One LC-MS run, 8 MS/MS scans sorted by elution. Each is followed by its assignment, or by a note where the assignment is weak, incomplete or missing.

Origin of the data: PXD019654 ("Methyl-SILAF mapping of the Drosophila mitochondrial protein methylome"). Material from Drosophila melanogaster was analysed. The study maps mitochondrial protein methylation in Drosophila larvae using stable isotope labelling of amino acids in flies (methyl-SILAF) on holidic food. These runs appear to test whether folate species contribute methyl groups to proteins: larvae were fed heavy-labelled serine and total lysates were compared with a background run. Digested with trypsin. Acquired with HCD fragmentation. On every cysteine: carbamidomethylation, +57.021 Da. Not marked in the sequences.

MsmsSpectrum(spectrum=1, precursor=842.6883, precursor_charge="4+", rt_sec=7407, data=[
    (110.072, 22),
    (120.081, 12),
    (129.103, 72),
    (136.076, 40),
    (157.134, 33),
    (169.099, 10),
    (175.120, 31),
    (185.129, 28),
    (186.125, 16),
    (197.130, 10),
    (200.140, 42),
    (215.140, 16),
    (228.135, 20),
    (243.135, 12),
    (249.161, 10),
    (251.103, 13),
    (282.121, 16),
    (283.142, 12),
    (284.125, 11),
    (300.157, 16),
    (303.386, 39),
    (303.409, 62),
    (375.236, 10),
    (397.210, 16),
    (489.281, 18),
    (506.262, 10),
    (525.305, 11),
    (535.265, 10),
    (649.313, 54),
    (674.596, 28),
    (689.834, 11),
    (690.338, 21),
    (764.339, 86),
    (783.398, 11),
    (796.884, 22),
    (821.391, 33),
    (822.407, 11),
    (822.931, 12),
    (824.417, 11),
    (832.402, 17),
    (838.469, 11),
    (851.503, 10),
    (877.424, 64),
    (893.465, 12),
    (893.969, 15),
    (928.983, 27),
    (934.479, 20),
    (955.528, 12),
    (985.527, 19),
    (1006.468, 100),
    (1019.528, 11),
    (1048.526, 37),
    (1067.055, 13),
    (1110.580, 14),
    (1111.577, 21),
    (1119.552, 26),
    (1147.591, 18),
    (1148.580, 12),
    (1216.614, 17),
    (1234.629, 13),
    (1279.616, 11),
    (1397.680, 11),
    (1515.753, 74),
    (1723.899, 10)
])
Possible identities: {"GSHPGVTANLNVSYIAAAKPGELIEIDCNTVR picked at isotope +1": 0.99}
Share of listed intensity explained: 69%
Matched peaks:
110.072 H immonium
136.076 Y immonium
157.134 IA-CO internal
175.120 y1+
185.129 IA internal
200.140 AK internal
215.140 EL-CO internal
228.135 NL internal
243.135 EL internal
251.103 SY internal
282.121 b3+
284.125 PGE internal
300.157 GEL internal
375.236 y3+
397.210 PGEL internal
489.281 y4+
535.265 b6+
649.313 y5+
690.338 b14-H2O++
764.339 y6+
821.391 b9+
877.424 y7+
893.465 y16++
893.969 y16++ isotope
928.983 y17++
934.479 b10+
985.527 y18++
1006.468 y8+
1048.526 b11+
1067.055 y19++
1110.580 y20++
1119.552 y9+
1147.591 b12+
1216.614 b13-H2O+
1234.629 b13+
1397.680 b14+
1515.753 y13+
1723.899 b18+

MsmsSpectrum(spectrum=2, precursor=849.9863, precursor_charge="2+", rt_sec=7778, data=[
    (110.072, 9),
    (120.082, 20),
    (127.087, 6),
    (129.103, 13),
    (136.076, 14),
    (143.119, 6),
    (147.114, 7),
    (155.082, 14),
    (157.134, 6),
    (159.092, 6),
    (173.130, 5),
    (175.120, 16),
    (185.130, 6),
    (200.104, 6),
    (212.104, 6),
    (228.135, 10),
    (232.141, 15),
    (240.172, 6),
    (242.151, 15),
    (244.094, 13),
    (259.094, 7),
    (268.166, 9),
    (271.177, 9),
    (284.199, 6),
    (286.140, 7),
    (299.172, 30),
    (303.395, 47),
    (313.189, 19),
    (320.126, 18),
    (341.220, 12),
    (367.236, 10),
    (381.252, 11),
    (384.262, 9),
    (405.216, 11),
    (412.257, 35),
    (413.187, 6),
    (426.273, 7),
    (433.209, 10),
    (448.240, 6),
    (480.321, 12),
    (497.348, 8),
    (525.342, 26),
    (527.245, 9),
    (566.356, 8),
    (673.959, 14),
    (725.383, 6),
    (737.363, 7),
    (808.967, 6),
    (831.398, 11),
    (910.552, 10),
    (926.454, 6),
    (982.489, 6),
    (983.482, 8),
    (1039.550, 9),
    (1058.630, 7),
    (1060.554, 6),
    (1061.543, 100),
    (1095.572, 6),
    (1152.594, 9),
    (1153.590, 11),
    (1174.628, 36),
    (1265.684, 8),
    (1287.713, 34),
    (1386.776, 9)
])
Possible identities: {"IAGAVILPNLGGIYN(+0.98)GR": 0.95}
Share of listed intensity explained: 51%
Matched peaks:
136.076 Y immonium
157.134 a2+
175.120 y1+
185.130 b2+
200.104 AGA internal
212.104 PN internal
228.135 NL internal
232.141 y2+
242.151 b3+
284.199 AVI internal
299.172 AGAV internal
313.189 b4+
341.220 GAVI internal
384.262 a5+
412.257 b5+
497.348 a6+
525.342 b6+
737.363 y7+
1061.543 y10+
1174.628 y11+
1287.713 y12+
1386.776 y13+

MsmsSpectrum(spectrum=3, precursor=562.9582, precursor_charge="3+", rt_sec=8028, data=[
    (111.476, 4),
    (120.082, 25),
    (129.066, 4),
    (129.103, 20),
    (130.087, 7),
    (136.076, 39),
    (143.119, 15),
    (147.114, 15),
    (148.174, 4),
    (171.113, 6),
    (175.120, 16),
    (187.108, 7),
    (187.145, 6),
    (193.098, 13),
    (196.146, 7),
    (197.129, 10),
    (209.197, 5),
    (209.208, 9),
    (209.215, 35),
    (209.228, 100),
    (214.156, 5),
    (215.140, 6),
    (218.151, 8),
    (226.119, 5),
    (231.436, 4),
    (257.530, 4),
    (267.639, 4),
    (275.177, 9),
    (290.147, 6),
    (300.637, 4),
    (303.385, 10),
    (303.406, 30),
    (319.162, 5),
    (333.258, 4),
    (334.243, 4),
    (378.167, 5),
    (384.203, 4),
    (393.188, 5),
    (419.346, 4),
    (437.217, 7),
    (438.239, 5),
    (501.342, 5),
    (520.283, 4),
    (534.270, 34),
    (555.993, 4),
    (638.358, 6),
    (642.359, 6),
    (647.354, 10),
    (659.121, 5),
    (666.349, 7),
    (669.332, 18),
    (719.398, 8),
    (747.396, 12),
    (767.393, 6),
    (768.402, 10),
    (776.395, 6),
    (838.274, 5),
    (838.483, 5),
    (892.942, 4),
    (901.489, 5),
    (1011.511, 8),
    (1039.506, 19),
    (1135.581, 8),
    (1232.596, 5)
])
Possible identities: {"FRSWLGYELPFDR picked at isotope +1": 0.99}
Share of listed intensity explained: 28%
Matched peaks:
120.082 F immonium
136.076 Y immonium
175.120 y1+
267.639 y4++
290.147 y2+
437.217 y3+
534.270 y4+
647.354 y5+
719.398 a6+
747.396 b6+
776.395 y6+
1011.511 a8+
1039.506 b8+

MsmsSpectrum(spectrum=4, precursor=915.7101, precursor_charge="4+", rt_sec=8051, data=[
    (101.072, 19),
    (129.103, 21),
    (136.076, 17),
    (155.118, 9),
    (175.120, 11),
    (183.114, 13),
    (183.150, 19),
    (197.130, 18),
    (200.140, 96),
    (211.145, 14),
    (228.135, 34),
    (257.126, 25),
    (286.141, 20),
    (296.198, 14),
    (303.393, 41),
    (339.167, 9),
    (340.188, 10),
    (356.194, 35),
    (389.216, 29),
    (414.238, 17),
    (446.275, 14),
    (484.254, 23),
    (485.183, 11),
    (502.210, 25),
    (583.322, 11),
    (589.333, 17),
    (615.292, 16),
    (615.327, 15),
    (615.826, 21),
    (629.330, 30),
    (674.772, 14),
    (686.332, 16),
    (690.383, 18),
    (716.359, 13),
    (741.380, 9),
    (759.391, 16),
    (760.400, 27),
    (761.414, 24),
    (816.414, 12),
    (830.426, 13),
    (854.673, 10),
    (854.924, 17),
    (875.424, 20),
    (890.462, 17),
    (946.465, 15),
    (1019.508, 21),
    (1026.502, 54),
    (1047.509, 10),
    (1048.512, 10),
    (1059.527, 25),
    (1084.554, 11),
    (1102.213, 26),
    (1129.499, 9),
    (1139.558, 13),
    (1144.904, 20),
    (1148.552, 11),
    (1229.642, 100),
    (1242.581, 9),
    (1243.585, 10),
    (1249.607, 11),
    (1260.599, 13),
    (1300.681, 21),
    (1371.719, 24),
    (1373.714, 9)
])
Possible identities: {"NIQQVGGTLTTWGDRELVGYTVTTTADNAETGLR plus a sodium ion in place of a proton (+21.982 Da), site not determined": 0.40}
Matched peaks:
101.072 Q immonium
136.076 Y immonium
175.120 y1+
200.140 a2+
228.135 b2+
257.126 QQ internal
339.167 b3-NH3+
356.194 b3+
446.275 y4+
484.254 b4+
583.322 b5+
629.330 y6-NH3+
716.359 y14-H2O++
760.400 y7+
875.424 y8+
946.465 y9+
1026.502 y29+++
1047.509 y10+
1048.512 y10+ isotope
1059.527 y30+++
1102.213 y31+++
1144.904 y32+++
1148.552 y11+
1249.607 y12+

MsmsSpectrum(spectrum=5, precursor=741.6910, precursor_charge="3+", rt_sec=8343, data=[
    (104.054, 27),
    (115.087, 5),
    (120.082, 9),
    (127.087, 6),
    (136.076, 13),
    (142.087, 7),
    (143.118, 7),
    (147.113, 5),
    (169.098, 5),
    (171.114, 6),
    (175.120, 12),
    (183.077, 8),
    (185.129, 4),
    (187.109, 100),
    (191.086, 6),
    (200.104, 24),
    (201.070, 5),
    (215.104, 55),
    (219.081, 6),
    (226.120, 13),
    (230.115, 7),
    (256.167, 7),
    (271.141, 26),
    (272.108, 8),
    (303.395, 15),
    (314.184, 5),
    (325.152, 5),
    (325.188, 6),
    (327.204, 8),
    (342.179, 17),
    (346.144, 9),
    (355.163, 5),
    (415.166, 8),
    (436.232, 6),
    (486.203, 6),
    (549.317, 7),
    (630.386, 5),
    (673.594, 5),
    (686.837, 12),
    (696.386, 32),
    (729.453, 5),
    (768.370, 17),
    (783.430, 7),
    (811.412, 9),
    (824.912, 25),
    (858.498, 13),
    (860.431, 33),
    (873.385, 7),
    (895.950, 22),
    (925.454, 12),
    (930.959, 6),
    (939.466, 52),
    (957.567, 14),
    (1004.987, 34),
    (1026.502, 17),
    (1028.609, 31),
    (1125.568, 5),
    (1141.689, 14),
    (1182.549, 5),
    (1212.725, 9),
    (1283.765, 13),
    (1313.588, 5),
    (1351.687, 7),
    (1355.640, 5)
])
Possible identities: no confident match

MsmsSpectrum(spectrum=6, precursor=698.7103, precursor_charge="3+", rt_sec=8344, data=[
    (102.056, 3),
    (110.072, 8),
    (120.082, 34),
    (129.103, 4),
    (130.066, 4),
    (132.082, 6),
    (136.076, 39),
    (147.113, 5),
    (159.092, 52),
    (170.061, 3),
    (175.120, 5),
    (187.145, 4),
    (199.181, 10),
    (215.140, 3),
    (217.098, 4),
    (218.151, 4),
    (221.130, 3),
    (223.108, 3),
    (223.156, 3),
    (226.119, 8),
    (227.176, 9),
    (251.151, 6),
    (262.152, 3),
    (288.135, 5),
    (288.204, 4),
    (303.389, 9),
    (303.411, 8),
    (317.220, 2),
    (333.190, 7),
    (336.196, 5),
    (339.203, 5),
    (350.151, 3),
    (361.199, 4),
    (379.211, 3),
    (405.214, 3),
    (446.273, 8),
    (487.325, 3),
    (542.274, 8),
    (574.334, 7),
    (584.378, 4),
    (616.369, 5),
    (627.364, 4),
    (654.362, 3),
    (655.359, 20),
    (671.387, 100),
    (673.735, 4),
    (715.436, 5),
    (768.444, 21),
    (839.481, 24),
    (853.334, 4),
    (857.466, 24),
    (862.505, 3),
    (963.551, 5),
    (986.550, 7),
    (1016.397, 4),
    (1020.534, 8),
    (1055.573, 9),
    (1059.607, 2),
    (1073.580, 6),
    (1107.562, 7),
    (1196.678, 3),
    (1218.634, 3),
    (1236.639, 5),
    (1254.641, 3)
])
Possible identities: {"HLQYLLAFSYWPQIASR picked at isotope +1": 0.99}
Share of listed intensity explained: 80%
Matched peaks:
110.072 H immonium
120.082 F immonium
136.076 Y immonium
159.092 W immonium
175.120 y1+
199.181 LL-CO internal
223.156 a2+
226.119 PQ internal
227.176 LL internal
251.151 b2+
262.152 y2+
333.190 y3+
336.196 y6++
339.203 PQI internal
350.151 YW internal
361.199 b3-H2O+
379.211 b3+
405.214 LQY internal
446.273 y4+
542.274 b4+
574.334 y5+
627.364 a5+
654.362 y6-NH3+
655.359 b5+
671.387 y6+
768.444 b6+
839.481 b7+
857.466 y7+
986.550 b8+
1020.534 y8+
1055.573 b9-H2O+
1073.580 b9+
1107.562 y9+
1218.634 b10-H2O+
1236.639 b10+
1254.641 y10+

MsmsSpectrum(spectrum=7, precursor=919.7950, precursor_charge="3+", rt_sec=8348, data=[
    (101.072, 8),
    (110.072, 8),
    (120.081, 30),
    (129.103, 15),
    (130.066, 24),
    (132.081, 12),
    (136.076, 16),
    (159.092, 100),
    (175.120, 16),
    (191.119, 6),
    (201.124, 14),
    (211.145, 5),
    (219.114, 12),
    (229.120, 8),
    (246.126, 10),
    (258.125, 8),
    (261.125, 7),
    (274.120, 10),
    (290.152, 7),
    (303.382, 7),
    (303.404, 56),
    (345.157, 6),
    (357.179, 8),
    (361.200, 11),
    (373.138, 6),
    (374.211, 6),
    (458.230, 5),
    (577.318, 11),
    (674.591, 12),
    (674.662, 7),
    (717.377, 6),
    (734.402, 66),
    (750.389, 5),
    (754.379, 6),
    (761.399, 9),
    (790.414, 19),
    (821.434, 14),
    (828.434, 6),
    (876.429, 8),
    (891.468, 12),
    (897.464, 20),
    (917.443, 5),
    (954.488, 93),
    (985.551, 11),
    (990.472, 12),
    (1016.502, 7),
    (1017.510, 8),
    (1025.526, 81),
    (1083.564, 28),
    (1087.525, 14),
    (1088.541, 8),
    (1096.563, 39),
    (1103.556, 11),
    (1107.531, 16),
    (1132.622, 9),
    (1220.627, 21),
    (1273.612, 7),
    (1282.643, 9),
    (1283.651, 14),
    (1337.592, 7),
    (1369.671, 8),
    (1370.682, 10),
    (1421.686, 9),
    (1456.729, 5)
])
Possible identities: {"VEQTTAEKEAWLSWAAGYPYIWR picked at isotope +2": 0.99}
Share of listed intensity explained: 58%
Matched peaks:
101.072 Q immonium
136.076 Y immonium
159.092 W immonium
175.120 y1+
201.124 a2+
229.120 b2+
246.126 SW-CO internal
258.125 AW internal
261.125 YP internal
274.120 SW internal
345.157 SWA internal
357.179 b3+
361.200 y2+
374.211 PYI internal
458.230 b4+
717.377 y5-NH3+
734.402 y5+
897.464 y6+
954.488 y7+
1016.502 b9+
1017.510 b9+ isotope
1025.526 y8+
1087.525 b10+
1096.563 y9+
1273.612 b11+
1282.643 y10+
1283.651 y10+ isotope
1369.671 y11+
1370.682 y11+ isotope

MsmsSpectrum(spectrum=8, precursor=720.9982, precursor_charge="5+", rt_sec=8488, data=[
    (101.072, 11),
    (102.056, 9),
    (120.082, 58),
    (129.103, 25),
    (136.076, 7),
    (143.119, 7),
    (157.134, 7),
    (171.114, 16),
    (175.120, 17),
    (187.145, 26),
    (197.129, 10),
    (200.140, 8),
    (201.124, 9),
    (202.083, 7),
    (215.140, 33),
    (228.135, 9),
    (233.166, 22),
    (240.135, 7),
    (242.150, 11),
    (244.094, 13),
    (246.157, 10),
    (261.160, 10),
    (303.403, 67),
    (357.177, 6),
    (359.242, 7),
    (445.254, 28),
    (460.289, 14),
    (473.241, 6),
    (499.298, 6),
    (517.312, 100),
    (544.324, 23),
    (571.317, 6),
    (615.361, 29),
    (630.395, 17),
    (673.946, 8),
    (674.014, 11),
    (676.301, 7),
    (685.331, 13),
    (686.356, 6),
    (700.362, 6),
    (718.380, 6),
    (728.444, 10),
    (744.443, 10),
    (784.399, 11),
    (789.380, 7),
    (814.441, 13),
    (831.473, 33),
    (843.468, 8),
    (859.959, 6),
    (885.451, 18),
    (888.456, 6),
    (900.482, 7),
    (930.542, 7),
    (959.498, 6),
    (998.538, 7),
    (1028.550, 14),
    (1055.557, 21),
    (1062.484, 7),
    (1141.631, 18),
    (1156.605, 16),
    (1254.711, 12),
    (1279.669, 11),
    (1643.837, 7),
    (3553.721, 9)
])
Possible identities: {"ITTDKPLMQLIIQDTGIGMTKEELVSNLGTIAR picked at isotope +1": 0.85}
Share of listed intensity explained: 42%
Matched peaks:
101.072 Q immonium
102.056 E immonium
175.120 y1+
187.145 a2+
197.129 b2-H2O+
215.140 b2+
228.135 GIG internal
246.157 y2+
357.177 IQD internal
359.242 y3+
460.289 y4+
499.298 y5-H2O+
517.312 y5+
571.317 b10++
630.395 y6+
744.443 y7+
814.441 y8-NH3+
831.473 y8+
859.959 y16++
900.482 b8+
930.542 y9+
1028.550 b9+
1141.631 b10+
1254.711 b11+